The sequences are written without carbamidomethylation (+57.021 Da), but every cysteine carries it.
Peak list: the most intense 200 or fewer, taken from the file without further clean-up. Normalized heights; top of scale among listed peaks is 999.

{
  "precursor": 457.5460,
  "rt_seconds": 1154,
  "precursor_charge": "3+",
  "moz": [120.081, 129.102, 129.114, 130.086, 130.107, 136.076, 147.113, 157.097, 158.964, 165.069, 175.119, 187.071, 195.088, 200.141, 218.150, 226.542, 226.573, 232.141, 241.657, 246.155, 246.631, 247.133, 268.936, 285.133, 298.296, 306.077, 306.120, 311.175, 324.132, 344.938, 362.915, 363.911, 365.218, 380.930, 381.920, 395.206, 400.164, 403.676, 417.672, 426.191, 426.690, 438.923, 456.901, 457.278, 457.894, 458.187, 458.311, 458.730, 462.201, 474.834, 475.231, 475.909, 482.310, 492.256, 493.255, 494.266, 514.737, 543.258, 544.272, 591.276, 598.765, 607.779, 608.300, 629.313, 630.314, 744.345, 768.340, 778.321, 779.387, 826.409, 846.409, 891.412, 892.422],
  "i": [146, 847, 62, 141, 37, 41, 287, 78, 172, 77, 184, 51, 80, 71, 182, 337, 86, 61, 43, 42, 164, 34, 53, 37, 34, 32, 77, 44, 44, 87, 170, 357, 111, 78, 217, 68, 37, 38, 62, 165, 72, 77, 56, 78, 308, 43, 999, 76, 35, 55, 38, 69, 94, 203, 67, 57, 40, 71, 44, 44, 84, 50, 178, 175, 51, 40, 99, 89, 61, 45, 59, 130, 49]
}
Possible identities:
1) GVEGHFDHPYGR (0.99)
Modified residues: none; Molecular formula: C61H83N19O18; Monoisotopic mass: 1369.6163 Da; Share of listed intensity explained: 34%; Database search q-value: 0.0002; Residues the ladder does not order: G1-V2
Fragment annotation: 175.119 is y1 | 232.141 is y2 | 395.206 is y3 | 492.256 is y4 | 246.631 is y4 2+ | 629.313 is y5 | 744.345 is y6 | 891.412 is y7 | 514.737 is y8 2+ | 543.258 is y9 2+ | 607.779 is y10 2+ | 157.097 is b2 | 598.765 is b11 2+ | 475.231 is y4-NH3 | 462.201 is b5-H2O | 129.102 is a2 | 306.120 is EGH-H2O internal | 324.132 is EGH internal | 400.164 is HFD internal | 120.081 is Imm-F | 129.114 is Imm-R | 136.076 is Imm-Y | 130.107 is a2 13C | 247.133 is y4 2+ 13C | 493.255 is y4 13C | 630.314 is y5 13C | 892.422 is y7 13C

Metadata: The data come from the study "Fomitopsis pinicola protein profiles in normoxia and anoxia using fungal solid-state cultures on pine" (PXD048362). The sample was obtained from Fomitopsis pinicola. Enzyme: trypsin. Tandem mass spectra were obtained on Orbitrap Exploris 480.